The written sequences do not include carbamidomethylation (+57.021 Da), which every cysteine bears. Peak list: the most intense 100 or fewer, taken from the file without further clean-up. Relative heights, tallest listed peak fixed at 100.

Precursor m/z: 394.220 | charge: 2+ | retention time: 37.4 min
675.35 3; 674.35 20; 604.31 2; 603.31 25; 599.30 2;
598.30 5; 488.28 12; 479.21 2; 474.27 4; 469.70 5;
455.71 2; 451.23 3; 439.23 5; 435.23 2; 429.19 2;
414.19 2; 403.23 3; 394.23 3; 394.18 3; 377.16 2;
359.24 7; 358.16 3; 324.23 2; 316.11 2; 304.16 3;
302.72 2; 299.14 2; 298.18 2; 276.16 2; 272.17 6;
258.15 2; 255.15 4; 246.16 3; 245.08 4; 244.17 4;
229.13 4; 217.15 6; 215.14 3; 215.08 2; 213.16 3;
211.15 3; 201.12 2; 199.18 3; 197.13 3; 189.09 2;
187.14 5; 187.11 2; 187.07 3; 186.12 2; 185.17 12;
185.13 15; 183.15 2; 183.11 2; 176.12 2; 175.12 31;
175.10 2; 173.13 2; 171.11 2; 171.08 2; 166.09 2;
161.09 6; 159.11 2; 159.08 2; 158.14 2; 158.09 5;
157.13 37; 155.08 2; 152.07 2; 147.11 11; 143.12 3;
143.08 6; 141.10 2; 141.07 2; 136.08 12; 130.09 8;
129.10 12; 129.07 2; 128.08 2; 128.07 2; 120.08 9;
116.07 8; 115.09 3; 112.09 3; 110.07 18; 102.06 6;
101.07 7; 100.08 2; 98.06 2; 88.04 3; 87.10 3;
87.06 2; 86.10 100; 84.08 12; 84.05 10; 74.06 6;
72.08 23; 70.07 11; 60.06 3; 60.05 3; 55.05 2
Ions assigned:
y1+	175.12
y2+	246.16
y3+	359.24
y4+	488.28
y5+	603.31
y6+	674.35
b2+	185.13
y1-NH3+	158.09
y2-NH3+	229.13
a2+	157.13
int(AD-CO)	159.08
int(AD)	187.07
int(DE)	245.08
int(ADE)	316.11
int(DEL)	358.16
immonium E-H2O	84.05
immonium L/I	86.10
immonium D	88.04
immonium E	102.06
immonium R-NH3	112.09
immonium L/I isotope	87.10
a2+ isotope	158.14
y1+ isotope	176.12
y5+ isotope	604.31
y6+ isotope	675.35
Potential peptides:
* LADELAR (0.99)
Mods: none | Formula: C33H58N10O12 | Intensity explained: 49% | Backbone bonds with an ion: 6 of 6 | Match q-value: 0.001 | Source protein: Putative UDP-glucuronosyltransferase ugt-46 (ugt-46, Q10941) | Location: 38-44 | Organism: Caenorhabditis elegans

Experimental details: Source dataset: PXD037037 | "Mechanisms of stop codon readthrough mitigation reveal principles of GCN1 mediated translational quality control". The study covers Caenorhabditis elegans and Homo sapiens. Enzyme used for proteolysis: trypsin. Instrument and fragmentation method: Q Exactive HF, HCD.